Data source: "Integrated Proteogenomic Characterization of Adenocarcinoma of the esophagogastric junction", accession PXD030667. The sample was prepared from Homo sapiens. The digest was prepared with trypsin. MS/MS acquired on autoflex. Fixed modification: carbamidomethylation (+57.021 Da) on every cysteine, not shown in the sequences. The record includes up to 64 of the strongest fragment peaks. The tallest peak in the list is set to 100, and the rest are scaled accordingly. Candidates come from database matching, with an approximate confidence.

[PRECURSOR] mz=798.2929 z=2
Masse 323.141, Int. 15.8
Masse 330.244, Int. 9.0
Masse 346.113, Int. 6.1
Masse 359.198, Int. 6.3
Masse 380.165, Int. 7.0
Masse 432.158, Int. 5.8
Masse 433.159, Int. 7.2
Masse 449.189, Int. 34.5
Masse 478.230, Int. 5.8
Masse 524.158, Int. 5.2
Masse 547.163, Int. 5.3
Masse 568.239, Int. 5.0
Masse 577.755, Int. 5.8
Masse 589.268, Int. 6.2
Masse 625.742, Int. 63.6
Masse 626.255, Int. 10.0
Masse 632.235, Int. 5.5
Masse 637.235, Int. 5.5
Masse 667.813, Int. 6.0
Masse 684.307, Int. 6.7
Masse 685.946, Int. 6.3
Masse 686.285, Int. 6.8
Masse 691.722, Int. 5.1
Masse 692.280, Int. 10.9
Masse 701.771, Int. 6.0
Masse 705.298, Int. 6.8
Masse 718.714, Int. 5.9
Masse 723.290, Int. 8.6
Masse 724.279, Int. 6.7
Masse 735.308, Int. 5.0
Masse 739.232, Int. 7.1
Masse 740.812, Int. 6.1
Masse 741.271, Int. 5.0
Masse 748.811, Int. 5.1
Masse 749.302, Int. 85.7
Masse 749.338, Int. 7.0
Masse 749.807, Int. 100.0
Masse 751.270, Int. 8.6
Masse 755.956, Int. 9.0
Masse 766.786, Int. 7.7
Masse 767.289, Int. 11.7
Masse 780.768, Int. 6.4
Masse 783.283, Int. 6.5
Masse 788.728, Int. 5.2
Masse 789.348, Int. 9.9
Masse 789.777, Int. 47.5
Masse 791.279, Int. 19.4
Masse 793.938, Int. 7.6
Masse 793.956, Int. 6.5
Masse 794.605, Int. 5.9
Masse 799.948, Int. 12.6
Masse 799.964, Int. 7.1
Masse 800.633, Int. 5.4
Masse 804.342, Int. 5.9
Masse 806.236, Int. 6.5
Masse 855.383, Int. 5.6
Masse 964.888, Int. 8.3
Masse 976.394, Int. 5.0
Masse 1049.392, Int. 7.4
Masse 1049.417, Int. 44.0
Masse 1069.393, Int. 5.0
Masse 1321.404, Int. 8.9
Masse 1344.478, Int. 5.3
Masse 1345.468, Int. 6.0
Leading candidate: NHAGS(ph)PGCEESDAGK
Est. probability: 99%
Formula: C58H91N20O29PS
Precursor mass error: -0.4 ppm
Bond coverage: 7 of 14
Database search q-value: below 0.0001
Protein: Caspase-2 (CASP2, P42575)
Observed mass: 1594.571 Da
Residues whose order the peaks leave open: P6-C8, E9-D12, A13-K15
Peak assignments: 735.308 [y7], 1049.417 [y10 +PGC], 637.235 [y12^2 +GS(ph)], 1344.478 [y13 +A], 741.271 [y14^2 +H], 323.141 [b3 +NHA], 380.165 [b4 +G], 547.163 [b5 +S(ph)], 1321.404 [b12], 692.280 [y14-H3PO4^2], 449.189 [b5-H3PO4], 749.302 [parent-H3PO4^2], 789.777 [parent-NH3^2], 749.807 [parent-H3PO4^2+i]